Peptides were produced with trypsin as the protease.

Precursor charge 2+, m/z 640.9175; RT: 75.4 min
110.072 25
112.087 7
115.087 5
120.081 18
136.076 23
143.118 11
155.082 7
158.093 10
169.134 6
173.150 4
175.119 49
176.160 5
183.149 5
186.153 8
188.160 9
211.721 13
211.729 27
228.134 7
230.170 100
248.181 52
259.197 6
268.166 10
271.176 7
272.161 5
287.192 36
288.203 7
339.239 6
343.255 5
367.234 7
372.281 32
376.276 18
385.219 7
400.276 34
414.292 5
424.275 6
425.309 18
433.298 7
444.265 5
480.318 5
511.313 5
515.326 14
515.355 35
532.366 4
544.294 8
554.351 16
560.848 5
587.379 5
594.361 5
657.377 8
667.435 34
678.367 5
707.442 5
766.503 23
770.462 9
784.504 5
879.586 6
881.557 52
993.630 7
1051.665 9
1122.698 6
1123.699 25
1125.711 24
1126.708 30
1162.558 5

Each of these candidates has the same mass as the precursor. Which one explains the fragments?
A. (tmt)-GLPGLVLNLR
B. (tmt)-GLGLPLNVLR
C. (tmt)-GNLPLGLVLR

Result: A, (tmt)-GLPGLVLNLR. Matches among the b and y ions: 12 for A, 7 for B and 4 for C.

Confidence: 99%
Fragment ions:
112.087: R-NH3 immonium
158.093: y1-NH3
175.119: y1
230.170: cleaved tag
259.197: a1
268.166: LPG internal
271.176: y2-NH3
287.192: b1
288.203: y2
367.234: PGLV internal
372.281: a2
385.219: y3-NH3
400.276: b2
480.318: PGLVL internal
515.326: y4
554.351: b4
594.361: PGLVLN internal
667.435: b5
766.503: b6
784.504: y7
879.586: b7
881.557: y8
993.630: b8